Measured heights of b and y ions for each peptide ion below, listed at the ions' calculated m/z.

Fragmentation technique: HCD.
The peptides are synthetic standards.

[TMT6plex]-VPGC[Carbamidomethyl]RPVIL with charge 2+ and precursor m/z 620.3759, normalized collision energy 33
245.186	4	y2
329.239	85	b1
400.226	20	b5^2
441.307	3	y4
456.260	5	y8^2
483.313	1	b3
498.287	5	b7^2
554.829	15	b8^2
643.344	3	b4
757.439	2	y6
799.445	3	b5
814.460	2	y7
911.513	100	y8

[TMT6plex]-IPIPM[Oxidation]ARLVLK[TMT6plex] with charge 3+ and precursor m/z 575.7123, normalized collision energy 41
343.254	100	b1
376.276	30	y1
429.310	3	y5^2
440.307	8	b2
464.829	16	y6^2
489.360	40	y2
512.812	2	b7^2
553.391	49	b3
586.873	6	y8^2
588.428	25	y3
618.889	2	b9^2
691.941	17	y10^2
701.512	22	y4
1172.739	2	y8

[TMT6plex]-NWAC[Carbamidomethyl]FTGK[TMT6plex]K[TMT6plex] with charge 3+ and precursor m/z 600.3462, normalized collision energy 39
344.213	100	b1
376.276	93	y1
395.781	18	y3^2
446.305	17	y4^2
519.839	26	y5^2
530.292	42	b2
599.855	81	y6^2
601.330	49	b3
635.373	39	y7^2
712.381	10	b8^2
728.413	38	y8^2
761.360	24	b4
891.603	12	y4
908.429	5	b5
1009.476	5	b6
1038.671	7	y5
1198.702	10	y6
1269.739	6	y7

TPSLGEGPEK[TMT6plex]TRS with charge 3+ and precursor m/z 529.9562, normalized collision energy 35
199.108	14	b2
286.140	5	b3
360.732	3	y4^2
363.199	1	y3
399.224	1	b4
473.780	5	y6^2
502.290	33	y7^2
566.812	11	y8^2
595.322	89	y9^2
651.864	50	y10^2
695.380	100	y11^2
743.907	13	y12^2

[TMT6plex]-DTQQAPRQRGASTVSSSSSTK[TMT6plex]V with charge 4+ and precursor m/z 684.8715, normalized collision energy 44
118.086	5	y1
345.197	69	b1
437.576	8	b9^3
446.245	33	b2
456.583	7	b10^3
475.344	100	y2
513.780	8	b7^2
542.955	15	b13^3
574.303	68	b3
575.978	9	b14^3
576.392	63	y3
577.809	9	b8^2
604.989	11	b15^3
633.999	11	b16^3
655.362	9	y17^3
655.860	17	b9^2
663.010	10	b17^3
663.424	63	y4
685.372	72	y12^2
702.362	52	b4
721.031	6	b19^3
750.456	57	y5
763.405	8	b12^2
764.414	6	y20^3
773.399	42	b5
791.934	47	y14^2
798.096	12	y21^3
837.488	37	y6
924.520	23	y7
950.495	8	b16^2
1011.552	30	y8
1131.567	8	b20^2

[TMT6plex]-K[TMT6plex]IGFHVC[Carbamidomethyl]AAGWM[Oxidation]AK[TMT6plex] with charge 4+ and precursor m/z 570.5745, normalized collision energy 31
297.678	6	y3^2
347.892	4	b5^3
376.276	17	y1
380.915	2	b6^3
390.717	4	y4^2
434.258	13	b7^3
447.313	36	y2
452.805	3	b4^2
457.937	11	b8^3
481.616	9	b9^3
500.623	14	b10^3
521.334	18	b5^2
562.650	5	b11^3
570.868	100	b6^2
594.348	20	y3
611.662	6	b12^3
650.884	9	b7^2
686.402	12	b8^2
721.921	15	b9^2
750.432	35	b10^2
780.428	2	y4
837.449	6	y5
843.471	5	b11^2
908.486	2	y6
979.523	1	y7

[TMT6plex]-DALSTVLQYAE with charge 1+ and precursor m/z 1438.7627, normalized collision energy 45
345.197	100	b1
416.234	98	b2
529.318	68	b3
616.350	66	b4
717.398	38	b5
816.466	8	b6
929.551	3	b7

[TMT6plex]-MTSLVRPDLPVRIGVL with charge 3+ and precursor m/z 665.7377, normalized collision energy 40
132.102	5	y1
231.170	4	y2
361.211	10	b1
459.276	24	b6^2
462.258	5	b2
549.290	33	b3
565.315	100	b8^2
621.858	31	b9^2
656.445	5	y6
662.374	44	b4
670.384	4	b10^2
719.918	10	b11^2
753.498	51	y7
761.443	17	b5
767.477	4	y14^2
818.001	6	y15^2
866.582	73	y8
981.609	6	y9
1078.662	30	y10

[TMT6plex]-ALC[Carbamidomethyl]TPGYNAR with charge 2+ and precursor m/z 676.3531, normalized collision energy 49
175.119	72	y1
246.156	20	y2
301.207	100	b1
360.199	5	y3
414.291	61	b2
523.262	5	y4
574.322	59	b3
580.284	5	y5
675.370	37	b4
677.337	26	y6
778.384	5	y7
829.444	19	b6
938.415	5	y8
1051.499	3	y9

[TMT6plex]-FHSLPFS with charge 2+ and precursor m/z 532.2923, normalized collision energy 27
253.118	6	y2
350.171	88	y3
357.710	23	b4^2
377.239	2	b1
406.237	18	b5^2
463.255	3	y4
479.771	14	b6^2
514.298	8	b2
601.330	23	b3
714.414	100	b4

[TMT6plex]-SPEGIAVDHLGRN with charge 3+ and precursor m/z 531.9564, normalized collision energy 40
133.061	2	y1
289.162	1	y2
298.667	13	y5^2
317.202	32	b1
346.183	20	y3
356.180	5	y6^2
405.714	3	y7^2
414.255	1	b2
441.233	2	y8^2
459.267	23	y4
543.298	19	b3
568.301	1	b9^2
596.326	31	y5
600.319	100	b4
711.353	18	y6
713.403	30	b5
784.440	19	b6
810.422	6	y7
881.459	7	y8
998.536	5	b8

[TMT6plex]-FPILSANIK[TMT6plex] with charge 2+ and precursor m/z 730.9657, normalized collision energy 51
376.276	50	y1
377.239	100	b1
474.291	30	b2
489.360	17	y2
587.375	20	b3
603.403	10	y3
674.440	5	y4
700.460	8	b4
761.472	7	y5
787.492	5	b5
858.529	1	b6
874.556	2	y6

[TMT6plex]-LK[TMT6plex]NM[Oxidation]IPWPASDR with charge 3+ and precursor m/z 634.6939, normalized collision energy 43
175.119	81	y1
290.146	7	y2
343.254	18	b1
350.760	17	b2^2
377.178	7	y3
407.781	100	b3^2
448.215	8	y4
481.299	27	b4^2
537.841	9	b5^2
545.268	55	y5
700.512	4	b2
731.347	10	y6
814.555	12	b3
828.400	53	y7
941.484	4	y8